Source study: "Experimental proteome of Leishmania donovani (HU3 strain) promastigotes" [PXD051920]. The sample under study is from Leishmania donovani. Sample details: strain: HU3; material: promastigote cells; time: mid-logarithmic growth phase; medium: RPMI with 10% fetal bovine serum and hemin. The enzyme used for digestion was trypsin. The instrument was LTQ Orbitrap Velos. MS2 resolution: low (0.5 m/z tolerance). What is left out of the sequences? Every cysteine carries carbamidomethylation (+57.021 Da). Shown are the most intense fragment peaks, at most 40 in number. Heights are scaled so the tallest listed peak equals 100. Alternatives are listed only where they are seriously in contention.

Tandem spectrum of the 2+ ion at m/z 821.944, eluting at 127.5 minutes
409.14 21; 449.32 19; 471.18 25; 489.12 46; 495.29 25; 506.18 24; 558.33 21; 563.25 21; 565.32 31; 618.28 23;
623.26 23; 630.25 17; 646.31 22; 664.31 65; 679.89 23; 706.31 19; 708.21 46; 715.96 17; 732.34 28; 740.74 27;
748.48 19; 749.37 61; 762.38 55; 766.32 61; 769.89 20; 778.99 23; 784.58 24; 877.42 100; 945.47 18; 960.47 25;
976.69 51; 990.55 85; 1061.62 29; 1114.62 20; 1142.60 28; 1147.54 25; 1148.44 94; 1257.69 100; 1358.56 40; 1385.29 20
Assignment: GNLPISAINVN(+0.98)DSVTK (prob. 50%); alternatively GNLPISAIN(+0.98)VNDSVTK (prob. 35%)
Localization is not certain.
Organism: Leishmania donovani
Precursor neutral mass: 1641.873 Da
Assigned peaks (best match): {"495.29": "b5", "565.32": "b6-NH3", "646.31": "y6-H2O", "664.31": "y6", "679.89": "y13++", "748.48": "b8-H2O", "749.37": "b8-NH3", "766.32": "b8", "784.58": "y15-H2O++", "877.42": "y8", "990.55": "y9", "1061.62": "y10", "1148.44": "y11", "1358.56": "y13"}